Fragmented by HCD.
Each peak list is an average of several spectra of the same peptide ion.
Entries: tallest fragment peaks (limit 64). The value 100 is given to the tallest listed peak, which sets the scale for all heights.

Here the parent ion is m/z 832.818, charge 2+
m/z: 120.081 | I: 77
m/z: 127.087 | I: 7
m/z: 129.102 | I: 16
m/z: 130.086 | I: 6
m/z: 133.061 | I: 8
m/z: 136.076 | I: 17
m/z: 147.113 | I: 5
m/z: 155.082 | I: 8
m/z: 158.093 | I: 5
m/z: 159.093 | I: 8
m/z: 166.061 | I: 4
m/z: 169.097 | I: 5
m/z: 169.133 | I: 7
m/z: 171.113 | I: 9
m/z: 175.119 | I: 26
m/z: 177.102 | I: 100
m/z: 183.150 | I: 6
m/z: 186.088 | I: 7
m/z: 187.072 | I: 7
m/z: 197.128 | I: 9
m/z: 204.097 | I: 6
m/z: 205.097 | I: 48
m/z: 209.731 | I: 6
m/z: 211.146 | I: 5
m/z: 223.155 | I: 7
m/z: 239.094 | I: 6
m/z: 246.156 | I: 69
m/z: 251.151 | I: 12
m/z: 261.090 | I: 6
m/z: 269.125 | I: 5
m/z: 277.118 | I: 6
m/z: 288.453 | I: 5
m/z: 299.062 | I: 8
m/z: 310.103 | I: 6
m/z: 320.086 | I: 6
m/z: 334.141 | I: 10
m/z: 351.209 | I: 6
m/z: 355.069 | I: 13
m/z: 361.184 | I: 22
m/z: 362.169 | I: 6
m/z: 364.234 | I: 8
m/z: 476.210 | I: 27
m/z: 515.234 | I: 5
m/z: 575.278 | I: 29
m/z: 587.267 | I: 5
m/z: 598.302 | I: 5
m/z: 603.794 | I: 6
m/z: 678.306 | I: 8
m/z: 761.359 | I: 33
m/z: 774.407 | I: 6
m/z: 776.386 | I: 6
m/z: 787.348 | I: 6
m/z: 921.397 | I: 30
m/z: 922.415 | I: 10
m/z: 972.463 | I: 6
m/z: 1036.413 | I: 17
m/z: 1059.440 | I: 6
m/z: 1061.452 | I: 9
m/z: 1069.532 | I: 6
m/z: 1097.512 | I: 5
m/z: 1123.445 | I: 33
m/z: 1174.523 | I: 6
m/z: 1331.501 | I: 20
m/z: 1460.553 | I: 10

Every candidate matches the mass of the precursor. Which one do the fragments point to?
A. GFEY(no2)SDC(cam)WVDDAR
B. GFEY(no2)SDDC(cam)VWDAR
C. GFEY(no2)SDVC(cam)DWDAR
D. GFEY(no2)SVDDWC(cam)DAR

(A)
The matched b and y ions number 13 for A, 10 for B, 10 for C and 9 for D.

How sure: almost certain
Assignments: 120.081: F immonium; 136.076: Y immonium; 158.093: y1-NH3; 159.093: W immonium; 175.119: y1; 177.102: a2; 187.072: internal DA; 205.097: b2; 246.156: y2; 277.118: internal FE; 334.141: b3; 361.184: y3; 476.210: y4; 575.278: y5; 761.359: y6; 921.397: y7; 922.415: y7 iso1; 1036.413: y8; 1123.445: y9; 1331.501: y10; 1460.553: y11